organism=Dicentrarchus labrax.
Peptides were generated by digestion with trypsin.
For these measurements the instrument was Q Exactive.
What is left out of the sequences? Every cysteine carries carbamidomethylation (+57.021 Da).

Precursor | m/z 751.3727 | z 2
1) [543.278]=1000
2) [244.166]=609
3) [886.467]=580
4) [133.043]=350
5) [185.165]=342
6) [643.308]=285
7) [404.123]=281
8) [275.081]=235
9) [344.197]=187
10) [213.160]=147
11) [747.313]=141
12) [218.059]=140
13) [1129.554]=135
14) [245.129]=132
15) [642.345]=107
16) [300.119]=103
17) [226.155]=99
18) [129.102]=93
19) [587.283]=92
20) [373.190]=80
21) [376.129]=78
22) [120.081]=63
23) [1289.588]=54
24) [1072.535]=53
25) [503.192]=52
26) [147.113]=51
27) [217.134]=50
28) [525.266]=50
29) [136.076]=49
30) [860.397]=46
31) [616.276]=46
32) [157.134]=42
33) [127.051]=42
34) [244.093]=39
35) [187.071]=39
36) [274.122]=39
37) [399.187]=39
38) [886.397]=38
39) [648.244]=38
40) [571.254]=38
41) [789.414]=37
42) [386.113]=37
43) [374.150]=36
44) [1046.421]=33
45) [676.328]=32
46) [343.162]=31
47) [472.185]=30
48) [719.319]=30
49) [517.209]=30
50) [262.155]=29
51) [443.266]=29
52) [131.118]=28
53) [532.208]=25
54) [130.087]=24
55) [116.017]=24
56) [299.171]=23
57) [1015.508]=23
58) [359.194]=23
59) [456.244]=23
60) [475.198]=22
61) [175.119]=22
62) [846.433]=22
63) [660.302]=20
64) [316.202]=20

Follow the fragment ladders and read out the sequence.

The precursor, m/z 751.3727 with charge state 2+, has neutral mass 1500.731 Da.

Start at 19.018 (water plus a proton) and follow the y series from the C-terminus:
y1 147.113: +128.095 = K
y2 244.166: +97.053 = P
y3 359.194: +115.028 = D
y5 543.278: +184.084 = a mass that would fit P + S
y6 642.345: +99.067 = V
y7 789.414: +147.069 = F
y8 886.467: +97.053 = P
y9 1015.508: +129.041 = E
y10 1072.535: +57.027 = G
y11 1129.554: +57.019 = G
y12 1289.588: +160.034 = C(+57.02)
Subtract the last y ion from the whole peptide (MH+): 212.15 = a mass that would fit L/I + V

From the N-terminus, the b series, with one proton (1.007) as its origin:
b2 213.160: +212.153 = a mass that would fit L/I + V
b3 373.190: +160.030 = C(+57.02)
b 616.276: +243.086 = a mass that would fit D + Q, or E + N, or G + W
b 860.397: +244.121 = a mass that would fit F + P, or L/I + M

The steps fix [212.153]CGGEPFV[184.084]DPK, where a mass stands for residues that they leave open.

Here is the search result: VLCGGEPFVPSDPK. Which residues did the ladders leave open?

212.153: VL, 212.152 by calculation
184.084: PS, 184.085 by calculation
The peptide's calculated mass is 1500.728 Da.

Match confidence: confident
Labelled peaks:
147.113 → y1+
244.166 → y2+
359.194 → y3+
543.278 → y5+
642.345 → y6+
789.414 → y7+
886.467 → y8+
1015.508 → y9+
1072.535 → y10+
1129.554 → y11+
1289.588 → y12+
213.160 → b2+
373.190 → b3+
616.276 → b6+
860.397 → b8+
129.102 → y1-H2O+
130.087 → y1-NH3+
226.155 → y2-H2O+
525.266 → y5-H2O+
185.165 → a2+
187.071 → GE internal
217.134 → PF-CO internal
218.059 → CG internal
244.093 → GGE internal
245.129 → PF internal
274.122 → LC internal
275.081 → CGG internal
300.119 → PSD internal
344.197 → PFV internal
399.187 → VPSD internal
404.123 → CGGE internal
643.308 → PFVPSD internal
120.081 → Imm-F
133.043 → Imm-C(cam)